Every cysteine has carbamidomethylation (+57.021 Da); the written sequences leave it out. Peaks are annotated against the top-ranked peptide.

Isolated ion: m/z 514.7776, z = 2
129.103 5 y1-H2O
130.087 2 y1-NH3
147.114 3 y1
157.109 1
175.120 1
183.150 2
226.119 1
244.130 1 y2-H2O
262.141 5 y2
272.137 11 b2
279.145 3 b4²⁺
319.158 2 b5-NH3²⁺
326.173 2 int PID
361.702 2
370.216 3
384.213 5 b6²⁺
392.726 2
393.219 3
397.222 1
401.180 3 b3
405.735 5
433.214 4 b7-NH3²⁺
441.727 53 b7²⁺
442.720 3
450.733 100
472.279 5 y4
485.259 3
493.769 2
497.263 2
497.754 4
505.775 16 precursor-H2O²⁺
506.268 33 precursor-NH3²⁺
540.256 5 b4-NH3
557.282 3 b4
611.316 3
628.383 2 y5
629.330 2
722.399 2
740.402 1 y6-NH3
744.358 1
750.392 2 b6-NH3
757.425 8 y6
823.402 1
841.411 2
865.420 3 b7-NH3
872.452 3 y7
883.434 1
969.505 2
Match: RDERPIDK
Match confidence: very strong, 99%
Modified residues: none
Monoisotopic mass: 1027.5411 Da
Error: -0.4 ppm
Intensity explained: 54%
Backbone bonds with an ion: 6 of 7
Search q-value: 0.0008
Protein: Venom dipeptidyl peptidase 4 (LOC113501552, A0A7E5WD01)
Protein positions: 762-769
Taxon: Trichoplusia ni
Order not fixed by the main ion series: P5-I6

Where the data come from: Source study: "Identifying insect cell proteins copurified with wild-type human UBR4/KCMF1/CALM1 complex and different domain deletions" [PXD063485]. Sample: Trichoplusia ni. Sample conditions: strain: High Five cells; material: purified recombinant human UBR4/KCMF1/CALM1 complex with copurified insect proteins; extract: HisTrap affinity and size-exclusion purification. The protein sample was treated with trypsin for digestion. Mass spectrometer: Orbitrap Exploris 480. Fragmentation method: HCD.